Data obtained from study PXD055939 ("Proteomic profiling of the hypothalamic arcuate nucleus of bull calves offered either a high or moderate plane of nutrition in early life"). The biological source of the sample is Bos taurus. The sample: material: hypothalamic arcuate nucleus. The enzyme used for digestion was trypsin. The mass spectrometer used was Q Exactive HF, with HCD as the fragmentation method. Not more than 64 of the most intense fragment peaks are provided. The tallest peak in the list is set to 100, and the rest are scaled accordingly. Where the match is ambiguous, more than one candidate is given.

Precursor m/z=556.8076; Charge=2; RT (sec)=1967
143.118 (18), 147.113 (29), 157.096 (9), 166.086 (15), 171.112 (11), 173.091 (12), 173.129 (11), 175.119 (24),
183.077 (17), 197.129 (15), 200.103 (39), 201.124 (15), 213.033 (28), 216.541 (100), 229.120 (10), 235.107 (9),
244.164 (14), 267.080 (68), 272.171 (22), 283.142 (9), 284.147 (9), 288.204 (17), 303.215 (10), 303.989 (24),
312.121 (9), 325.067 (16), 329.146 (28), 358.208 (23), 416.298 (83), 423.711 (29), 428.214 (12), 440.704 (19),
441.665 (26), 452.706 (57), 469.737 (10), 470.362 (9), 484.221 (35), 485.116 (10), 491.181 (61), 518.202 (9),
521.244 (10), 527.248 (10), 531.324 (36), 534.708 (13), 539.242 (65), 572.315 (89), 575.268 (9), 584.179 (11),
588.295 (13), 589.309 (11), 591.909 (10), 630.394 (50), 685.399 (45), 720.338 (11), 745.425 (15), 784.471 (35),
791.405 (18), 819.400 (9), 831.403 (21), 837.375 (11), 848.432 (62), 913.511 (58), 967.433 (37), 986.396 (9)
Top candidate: AQEVLPTQAR - 99%
Precursor error: +1.9 ppm; Share of listed intensity explained: 22%; Bond coverage: 5 of 9; From protein: Conserved oligomeric Golgi complex subunit 1 (COG1, E1BK29); Taxon: Bos taurus; Neutral mass: 1111.601 Da
Ion assignments: 175.119 -> y1+, 183.077 -> b2-NH3+, 200.103 -> b2+, 312.121 -> b3-NH3+, 329.146 -> b3+, 428.214 -> b4+, 572.315 -> y5+, 685.399 -> y6+, 784.471 -> y7+, 913.511 -> y8+